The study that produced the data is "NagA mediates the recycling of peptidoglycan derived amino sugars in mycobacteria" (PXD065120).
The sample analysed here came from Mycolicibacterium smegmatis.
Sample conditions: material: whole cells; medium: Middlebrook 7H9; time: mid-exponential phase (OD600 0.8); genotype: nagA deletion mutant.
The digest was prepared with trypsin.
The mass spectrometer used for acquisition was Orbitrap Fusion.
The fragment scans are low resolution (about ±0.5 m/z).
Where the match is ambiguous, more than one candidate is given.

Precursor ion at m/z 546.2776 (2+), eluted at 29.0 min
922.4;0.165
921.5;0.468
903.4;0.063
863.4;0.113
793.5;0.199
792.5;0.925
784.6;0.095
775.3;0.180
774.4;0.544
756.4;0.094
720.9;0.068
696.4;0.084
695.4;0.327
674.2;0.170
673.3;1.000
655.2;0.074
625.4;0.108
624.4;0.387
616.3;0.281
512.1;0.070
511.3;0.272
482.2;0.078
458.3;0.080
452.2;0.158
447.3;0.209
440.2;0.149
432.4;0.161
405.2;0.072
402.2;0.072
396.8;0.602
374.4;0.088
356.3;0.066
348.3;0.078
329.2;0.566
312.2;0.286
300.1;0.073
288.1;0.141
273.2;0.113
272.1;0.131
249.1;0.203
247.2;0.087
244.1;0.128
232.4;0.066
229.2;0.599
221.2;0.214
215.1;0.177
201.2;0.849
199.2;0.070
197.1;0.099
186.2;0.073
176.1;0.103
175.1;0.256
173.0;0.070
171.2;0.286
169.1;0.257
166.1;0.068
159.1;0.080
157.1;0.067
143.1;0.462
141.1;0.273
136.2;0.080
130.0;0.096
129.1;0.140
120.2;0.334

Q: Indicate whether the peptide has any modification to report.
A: Negative.

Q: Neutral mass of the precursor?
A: A neutral mass of 1090.541 Da follows from (m/z − 1.00728) × 2.

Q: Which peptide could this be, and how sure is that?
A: AVFTGGTEPGR (99%)

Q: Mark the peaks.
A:
m/z 120.2: Imm-F
m/z 143.1: a2
m/z 157.1: y1-H2O
m/z 171.2: b2
m/z 175.1: y1
m/z 215.1: y2-NH3
m/z 300.1: b3-H2O
m/z 312.2: y3-NH3
m/z 329.2: y3
m/z 402.2: b4-NH3
m/z 440.2: y4-H2O
m/z 616.3: y6
m/z 673.3: y7
m/z 674.2: y7 isotope
m/z 756.4: y8-H2O
m/z 774.4: y8
m/z 775.3: y8 isotope
m/z 903.4: y9-H2O
m/z 921.5: y9
m/z 922.4: y9 isotope